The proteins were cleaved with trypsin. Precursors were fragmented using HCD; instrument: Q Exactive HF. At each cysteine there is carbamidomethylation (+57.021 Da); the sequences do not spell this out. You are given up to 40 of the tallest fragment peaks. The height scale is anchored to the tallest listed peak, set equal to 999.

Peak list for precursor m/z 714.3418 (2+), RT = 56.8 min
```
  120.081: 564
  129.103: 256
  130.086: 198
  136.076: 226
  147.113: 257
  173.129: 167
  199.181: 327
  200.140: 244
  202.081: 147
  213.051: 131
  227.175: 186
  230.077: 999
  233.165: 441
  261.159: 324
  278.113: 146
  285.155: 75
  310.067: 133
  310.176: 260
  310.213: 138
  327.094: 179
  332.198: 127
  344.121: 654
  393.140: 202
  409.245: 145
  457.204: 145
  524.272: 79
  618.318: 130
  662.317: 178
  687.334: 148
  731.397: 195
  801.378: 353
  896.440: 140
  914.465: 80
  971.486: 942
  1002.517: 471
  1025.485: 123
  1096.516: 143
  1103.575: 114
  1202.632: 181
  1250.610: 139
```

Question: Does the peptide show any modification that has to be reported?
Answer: The answer is no.

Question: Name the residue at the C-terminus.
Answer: Lysine (K).

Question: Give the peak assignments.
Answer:
y1	147.113
y2	310.176
y3	409.245
y4	524.272
y5	687.334
y6	801.378
y7	914.465
y8	971.486
b2	230.077
b3	344.121
b4	457.204
y1-H2O	129.103
y1-NH3	130.086
b2-NH3	213.051
b3-NH3	327.094
a2	202.081
internal NY	278.113
internal NIG	285.155
internal NYD	393.140
immonium Y	136.076

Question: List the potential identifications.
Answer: NDNIGINYDVYK
Estimated probability: 99%

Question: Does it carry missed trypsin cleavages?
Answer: None.

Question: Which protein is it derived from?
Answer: Glutaminase (glsA, Q189A6), residues 149 to 160.